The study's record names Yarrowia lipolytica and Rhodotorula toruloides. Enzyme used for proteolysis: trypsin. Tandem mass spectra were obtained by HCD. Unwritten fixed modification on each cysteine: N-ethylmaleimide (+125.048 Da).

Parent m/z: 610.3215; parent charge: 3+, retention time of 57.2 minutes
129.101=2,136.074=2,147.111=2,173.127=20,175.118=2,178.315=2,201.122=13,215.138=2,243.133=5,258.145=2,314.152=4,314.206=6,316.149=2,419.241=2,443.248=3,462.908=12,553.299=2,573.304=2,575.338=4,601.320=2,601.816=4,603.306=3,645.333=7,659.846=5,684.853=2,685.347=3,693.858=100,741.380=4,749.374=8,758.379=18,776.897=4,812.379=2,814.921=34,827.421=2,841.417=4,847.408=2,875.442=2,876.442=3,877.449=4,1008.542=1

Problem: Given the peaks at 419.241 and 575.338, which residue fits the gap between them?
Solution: The peaks are 156.097 apart, matching arginine (R) with residue mass 156.101.

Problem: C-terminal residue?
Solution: Arginine, written R.

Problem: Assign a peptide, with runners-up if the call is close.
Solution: {"SILEPSGPALSSDRPFR": "secure, 99%"}

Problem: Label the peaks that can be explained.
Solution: a2 at 173.127, y1 at 175.118, b2 at 201.122, int LE-CO at 215.138, int LE at 243.133, b3 at 314.206, y3 at 419.241, b4 at 443.248, y10^2 at 573.304, y4 at 575.338, y11^2 at 601.816, y12^2 at 645.333, y13-H2O^2 at 684.853, y13-NH3^2 at 685.347, y13^2 at 693.858, y14-H2O^2 at 749.374, y14^2 at 758.379, y15^2 at 814.921, y7-NH3 at 847.408

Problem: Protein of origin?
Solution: FGENESH: predicted gene_11.244 protein (FGENESH: predicted gene_11.244, A0A0K3CMI3, Rhodotorula toruloides), residues 631 to 647 (other genes whose proteins hold it: 1).

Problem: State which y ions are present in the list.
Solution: y1, y3, y4, y10, y11, y12, y13, y14 and y15.

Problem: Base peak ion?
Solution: m/z 693.858 is identified as y13^2, representing the last 13 residues (PSGPALSSDRPFR), charge 2+.